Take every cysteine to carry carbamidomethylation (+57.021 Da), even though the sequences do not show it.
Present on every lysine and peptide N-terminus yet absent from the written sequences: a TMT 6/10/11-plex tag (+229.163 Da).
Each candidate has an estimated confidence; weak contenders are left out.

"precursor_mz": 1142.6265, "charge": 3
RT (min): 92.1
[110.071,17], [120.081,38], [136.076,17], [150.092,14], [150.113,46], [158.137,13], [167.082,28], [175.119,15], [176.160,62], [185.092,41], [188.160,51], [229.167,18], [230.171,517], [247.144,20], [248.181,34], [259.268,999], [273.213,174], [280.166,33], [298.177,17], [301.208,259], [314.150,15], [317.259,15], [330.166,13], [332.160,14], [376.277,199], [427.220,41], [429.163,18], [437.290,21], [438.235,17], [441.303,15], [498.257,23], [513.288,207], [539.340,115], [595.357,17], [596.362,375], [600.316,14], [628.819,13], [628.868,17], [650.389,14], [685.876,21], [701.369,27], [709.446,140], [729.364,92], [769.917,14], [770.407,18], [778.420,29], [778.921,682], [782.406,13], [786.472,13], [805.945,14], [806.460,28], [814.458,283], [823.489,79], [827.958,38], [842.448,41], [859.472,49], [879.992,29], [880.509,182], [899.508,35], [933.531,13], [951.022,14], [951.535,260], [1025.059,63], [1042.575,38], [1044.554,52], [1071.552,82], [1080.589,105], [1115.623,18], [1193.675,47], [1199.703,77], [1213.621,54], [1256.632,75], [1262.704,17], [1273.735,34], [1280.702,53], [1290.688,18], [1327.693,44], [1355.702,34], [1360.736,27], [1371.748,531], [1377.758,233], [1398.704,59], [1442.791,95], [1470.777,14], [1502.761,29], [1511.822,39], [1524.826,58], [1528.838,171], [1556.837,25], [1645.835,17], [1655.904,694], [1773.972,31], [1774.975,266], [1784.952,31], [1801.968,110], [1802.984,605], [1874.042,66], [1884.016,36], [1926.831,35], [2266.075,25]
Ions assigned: {"y1": 376.28, "y2": 539.34, "y3": 596.36, "y4": 709.45, "y5": 823.49, "y6": 880.51, "y8": 1080.59, "y9": 1193.68, "y10": 1280.70, "y11": 1377.76, "y12": 1524.83, "b1": 301.21, "b3": 513.29, "b4": 600.32, "b5": 729.36, "b6": 842.45, "b7": 1199.70, "b8 2+": 628.87, "b9": 1371.75, "b10": 1442.79, "b11": 1556.84, "b11 2+": 778.92, "b12": 1655.90, "b13": 1802.98, "b15 2+": 1025.06, "y5-NH3": 806.46, "y10-H2O": 1262.70, "y11-NH3": 1360.74, "b11-H2O 2+": 769.92, "b11-NH3 2+": 770.41, "b13-H2O": 1784.95, "b14-H2O": 1884.02, "a1": 273.21, "a5": 701.37, "a6": 814.46, "a11": 1528.84, "a13": 1774.98, "int. PS-H2O": 167.08, "int. PS": 185.09, "int. VF": 247.14, "int. PSL-H2O": 280.17, "int. PSL": 298.18, "int. FPS-H2O": 314.15, "int. SEI": 330.17, "int. FPS": 332.16, "int. PSLE": 427.22, "int. PDSE": 429.16, "int. PSLEA": 498.26, "int. PDSEIK": 899.51, "imm(F)": 120.08, "imm(Y)": 136.08, "whole tag": 230.17}
Match: APDSEIKGDANVFVFPSLEAGNIGYK (99%)
Molecular formula: C148[13C]12H248N33[15N]3O46
Calculated mass: 3424.8487 Da
Intensity explained: 72%
Cleavages seen: 23 of 25
Residues whose order the peaks leave open: P2-D3, E19-A20

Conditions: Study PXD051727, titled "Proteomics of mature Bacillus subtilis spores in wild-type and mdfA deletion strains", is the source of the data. Species: Bacillus subtilis PY79. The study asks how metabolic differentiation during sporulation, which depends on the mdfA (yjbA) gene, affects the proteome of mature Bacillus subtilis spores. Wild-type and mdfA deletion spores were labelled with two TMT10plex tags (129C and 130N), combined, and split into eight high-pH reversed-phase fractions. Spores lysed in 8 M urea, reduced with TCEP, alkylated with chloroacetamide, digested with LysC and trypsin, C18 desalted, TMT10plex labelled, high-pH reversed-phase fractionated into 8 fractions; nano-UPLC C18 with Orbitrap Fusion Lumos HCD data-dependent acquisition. Recorded for this sample: strain: PY79; material: mature spores; extract: high pH reversed-phase peptide fraction; fraction: 5. Digest: trypsin.